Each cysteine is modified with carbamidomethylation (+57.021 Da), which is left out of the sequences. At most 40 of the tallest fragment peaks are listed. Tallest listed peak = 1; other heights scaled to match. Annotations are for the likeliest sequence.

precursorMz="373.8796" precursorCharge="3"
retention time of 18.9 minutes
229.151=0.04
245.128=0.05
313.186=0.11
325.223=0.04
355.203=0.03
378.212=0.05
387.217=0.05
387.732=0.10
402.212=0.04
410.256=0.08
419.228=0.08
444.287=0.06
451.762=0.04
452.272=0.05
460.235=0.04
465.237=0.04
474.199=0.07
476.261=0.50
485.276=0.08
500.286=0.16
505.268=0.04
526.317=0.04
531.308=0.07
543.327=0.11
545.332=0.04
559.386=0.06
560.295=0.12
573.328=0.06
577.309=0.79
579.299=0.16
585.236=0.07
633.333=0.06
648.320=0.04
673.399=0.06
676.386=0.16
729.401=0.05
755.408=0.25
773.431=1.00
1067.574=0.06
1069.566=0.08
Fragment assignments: [(476.261, "y4"), (577.309, "y5"), (676.386, "y6"), (773.431, "y7"), (387.217, "y7++"), (543.327, "b5"), (402.212, "y3-NH3"), (378.212, "y7-H2O++"), (325.223, "int. KPV")]
Rank 1: AFKPVTGMLR (90%)
Theoretical neutral mass: 1118.6270 Da
Precursor mass error: -9.0 ppm
Explained intensity: 54%
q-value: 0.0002
Source protein: Cytochrome c oxidase subunit 9, mitochondrial (PDIGIT_LOCUS6750, A0A9W4UEU0)
Residues: 2-11
Organism: Periconia digitata
Observed mass: 1118.617 Da
Order not shown by the fragments: A1-K3, G7-R10

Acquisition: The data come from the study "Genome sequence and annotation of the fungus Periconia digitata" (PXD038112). The sample analysed here came from Periconia digitata. The sample: strain: Y3 (CNCM I-4278); material: mycelium. The proteins underwent trypsin digestion. Tandem mass spectra were obtained on timsTOF Pro.